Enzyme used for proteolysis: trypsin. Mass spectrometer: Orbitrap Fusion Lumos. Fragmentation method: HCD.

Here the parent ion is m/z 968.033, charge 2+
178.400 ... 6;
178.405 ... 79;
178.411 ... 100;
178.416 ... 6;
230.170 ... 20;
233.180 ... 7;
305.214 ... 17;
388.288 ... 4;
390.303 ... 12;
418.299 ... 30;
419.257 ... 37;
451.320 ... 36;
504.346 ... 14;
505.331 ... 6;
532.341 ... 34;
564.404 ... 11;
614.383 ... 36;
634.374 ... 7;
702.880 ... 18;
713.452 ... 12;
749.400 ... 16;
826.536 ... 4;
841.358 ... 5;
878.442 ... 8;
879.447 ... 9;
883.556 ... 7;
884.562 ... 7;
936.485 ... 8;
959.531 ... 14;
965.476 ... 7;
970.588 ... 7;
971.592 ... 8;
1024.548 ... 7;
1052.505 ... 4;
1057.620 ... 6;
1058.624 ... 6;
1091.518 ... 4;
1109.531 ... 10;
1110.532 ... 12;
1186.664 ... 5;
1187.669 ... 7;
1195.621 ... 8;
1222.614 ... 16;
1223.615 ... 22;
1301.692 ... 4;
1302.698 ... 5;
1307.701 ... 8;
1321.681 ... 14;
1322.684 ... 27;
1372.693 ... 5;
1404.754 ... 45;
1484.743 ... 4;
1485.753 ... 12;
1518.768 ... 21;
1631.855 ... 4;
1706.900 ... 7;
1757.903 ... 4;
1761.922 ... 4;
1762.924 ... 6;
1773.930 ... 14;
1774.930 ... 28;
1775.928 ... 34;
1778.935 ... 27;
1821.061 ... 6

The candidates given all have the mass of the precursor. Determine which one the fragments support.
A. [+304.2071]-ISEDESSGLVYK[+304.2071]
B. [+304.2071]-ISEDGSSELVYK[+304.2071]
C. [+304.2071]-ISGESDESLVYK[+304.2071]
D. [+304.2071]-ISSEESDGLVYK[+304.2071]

A fits best.

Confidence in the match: near certain
Fragment annotation: 451.320 y1, 614.383 y2, 713.452 y3, 826.536 y4, 883.556 y5, 970.588 y6, 1057.620 y7, 1186.664 y8, 1301.692 y9, 418.299 b1, 505.331 b2, 634.374 b3, 749.400 b4, 878.442 b5, 965.476 b6, 1052.505 b7, 1109.531 b8, 1222.614 b9, 1321.681 b10, 1484.743 b11, 1091.518 b8-H2O, 390.303 a1, 305.214 intact tag, 884.562 y5+i, 971.592 y6+i, 1058.624 y7+i, 1110.532 b8+i, 1187.669 y8+i, 1223.615 b9+i, 1302.698 y9+i